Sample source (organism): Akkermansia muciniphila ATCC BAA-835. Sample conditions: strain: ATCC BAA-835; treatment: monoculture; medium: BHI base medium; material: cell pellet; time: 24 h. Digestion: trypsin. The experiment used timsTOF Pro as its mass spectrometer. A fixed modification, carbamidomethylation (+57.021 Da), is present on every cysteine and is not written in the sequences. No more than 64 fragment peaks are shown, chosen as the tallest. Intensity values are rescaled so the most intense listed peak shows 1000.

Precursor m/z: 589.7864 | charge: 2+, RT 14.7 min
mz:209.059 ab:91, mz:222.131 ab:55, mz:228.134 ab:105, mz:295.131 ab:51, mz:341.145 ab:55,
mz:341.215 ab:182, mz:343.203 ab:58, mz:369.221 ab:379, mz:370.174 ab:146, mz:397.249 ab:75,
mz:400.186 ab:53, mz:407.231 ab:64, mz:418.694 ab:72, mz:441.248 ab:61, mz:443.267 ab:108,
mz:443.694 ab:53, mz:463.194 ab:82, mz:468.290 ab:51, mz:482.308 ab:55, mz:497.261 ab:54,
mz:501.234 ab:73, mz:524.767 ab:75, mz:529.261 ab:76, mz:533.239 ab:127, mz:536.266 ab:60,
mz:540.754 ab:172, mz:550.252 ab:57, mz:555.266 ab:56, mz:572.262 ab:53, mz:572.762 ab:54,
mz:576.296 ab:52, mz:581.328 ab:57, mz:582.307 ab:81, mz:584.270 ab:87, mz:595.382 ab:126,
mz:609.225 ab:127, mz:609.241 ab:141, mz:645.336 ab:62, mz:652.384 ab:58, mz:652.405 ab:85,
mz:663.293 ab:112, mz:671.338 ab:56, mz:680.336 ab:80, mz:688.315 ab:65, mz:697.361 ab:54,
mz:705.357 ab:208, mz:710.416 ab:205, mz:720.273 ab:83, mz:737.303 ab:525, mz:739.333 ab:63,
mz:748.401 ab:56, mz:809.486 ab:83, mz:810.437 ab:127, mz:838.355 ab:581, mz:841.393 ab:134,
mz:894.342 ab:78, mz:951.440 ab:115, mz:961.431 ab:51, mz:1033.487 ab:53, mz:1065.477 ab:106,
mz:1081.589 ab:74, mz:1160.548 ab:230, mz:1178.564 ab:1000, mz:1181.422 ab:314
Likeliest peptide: LNLTQEW(diox)DK 0.85; or none of these 0.15
Modifications: dioxidation on W7 | Elemental formula: C51H79N13O19 | Precursor mass error: -2.8 ppm | Matched intensity: 37% | Species: Akkermansia muciniphila | Precursor neutral mass: 1177.558 Da
Peaks accounted for: b2 228.134, b3 341.215, y8++ 533.239, y4 609.241, y5-NH3 720.273, y5 737.303, y6 838.355, y7 951.440, y8 1065.477, precursor 1178.564